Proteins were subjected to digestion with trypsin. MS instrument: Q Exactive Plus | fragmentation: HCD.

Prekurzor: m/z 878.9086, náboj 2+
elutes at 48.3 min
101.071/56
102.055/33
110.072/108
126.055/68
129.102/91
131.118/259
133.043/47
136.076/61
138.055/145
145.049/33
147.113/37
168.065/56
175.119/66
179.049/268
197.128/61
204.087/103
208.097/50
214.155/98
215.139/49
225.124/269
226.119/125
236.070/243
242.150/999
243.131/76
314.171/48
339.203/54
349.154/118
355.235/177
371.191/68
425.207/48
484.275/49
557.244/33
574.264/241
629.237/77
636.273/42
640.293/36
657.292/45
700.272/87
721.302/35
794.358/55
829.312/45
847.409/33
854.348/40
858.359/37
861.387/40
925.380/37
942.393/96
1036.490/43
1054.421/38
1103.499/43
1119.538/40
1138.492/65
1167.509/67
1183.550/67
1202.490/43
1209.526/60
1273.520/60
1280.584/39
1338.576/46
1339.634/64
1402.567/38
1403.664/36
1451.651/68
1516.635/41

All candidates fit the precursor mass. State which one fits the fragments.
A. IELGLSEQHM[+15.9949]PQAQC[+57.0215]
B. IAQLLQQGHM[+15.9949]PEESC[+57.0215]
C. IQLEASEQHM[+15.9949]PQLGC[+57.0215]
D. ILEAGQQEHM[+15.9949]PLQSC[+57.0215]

Which one? C, IQLEASEQHM[+15.9949]PQLGC[+57.0215]. b and y ions matched: 2 for A, 1 for B, 15 for C and 3 for D.

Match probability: 0.99
Interpreted peaks: 101.071 immonium Q | 102.055 immonium E | 110.072 immonium H | 133.043 immonium C(cam) | 179.049 y1+ | 214.155 a2+ | 225.124 b2-NH3+ | 226.119 internal-PQ | 236.070 y2+ | 242.150 b2+ | 314.171 internal-LEA | 339.203 internal-PQL | 349.154 y3+ | 355.235 b3+ | 371.191 internal-QLE | 484.275 b4+ | 557.244 y5-NH3+ | 574.264 y5+ | 721.302 y6+ | 794.358 y7-CH4SO+ | 858.359 y7+ | 1036.490 b9+ | 1119.538 b10-CH4SO+ | 1138.492 y10-CH4SO+ | 1183.550 b10+ | 1202.490 y10+ | 1209.526 y11-CH4SO+ | 1273.520 y11+ | 1280.584 b11+ | 1338.576 y12-CH4SO+ | 1402.567 y12+ | 1451.651 y13-CH4SO+